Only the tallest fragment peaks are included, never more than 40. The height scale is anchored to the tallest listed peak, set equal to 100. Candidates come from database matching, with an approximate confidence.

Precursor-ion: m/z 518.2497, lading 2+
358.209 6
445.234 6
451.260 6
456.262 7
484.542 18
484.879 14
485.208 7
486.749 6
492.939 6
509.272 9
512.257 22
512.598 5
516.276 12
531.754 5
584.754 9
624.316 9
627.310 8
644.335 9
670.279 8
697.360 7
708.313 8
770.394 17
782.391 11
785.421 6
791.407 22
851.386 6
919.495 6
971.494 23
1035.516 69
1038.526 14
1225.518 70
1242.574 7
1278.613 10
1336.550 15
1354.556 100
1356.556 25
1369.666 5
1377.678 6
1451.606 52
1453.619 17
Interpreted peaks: 358.21 -> y4, 445.23 -> y5, 516.28 -> y6, 644.34 -> y7, 791.41 -> y8, 627.31 -> y7-NH3
Putative IDs:
1. M[Oxidation]PFQASPGGK (0.90)
Monoisotopic mass: 1034.4855 Da | Mass error: -0.6 ppm | Backbone bonds with an ion: 5 of 9 | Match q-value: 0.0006 | Protein match: Methyl-CpG-binding protein 2 (Mecp2, Q9Z2D6) | Position in protein: 224-233 | Species: Mus musculus | Order not fixed by the main ion series: M1-P2, P7-K10

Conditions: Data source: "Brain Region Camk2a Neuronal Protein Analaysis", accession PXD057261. The sample was prepared from Mus musculus. Camk2a+ excitatory neurons in mice were labelled in vivo with a cell-type-specific BONCAT tool (mutant PheRS expressed under Camk2a-Cre), brain regions were dissected, and labelled nascent proteins were enriched and analysed by LC-MS. These runs compare cortex from a BONCAT transgenic mouse with a wild-type background control to identify labelled neuronal proteins. Conditions of this sample: extract: BONCAT-labelled protein enrichment (DBCO beads). For digestion, trypsin was used. The mass spectrometer used for acquisition was timsTOF Pro.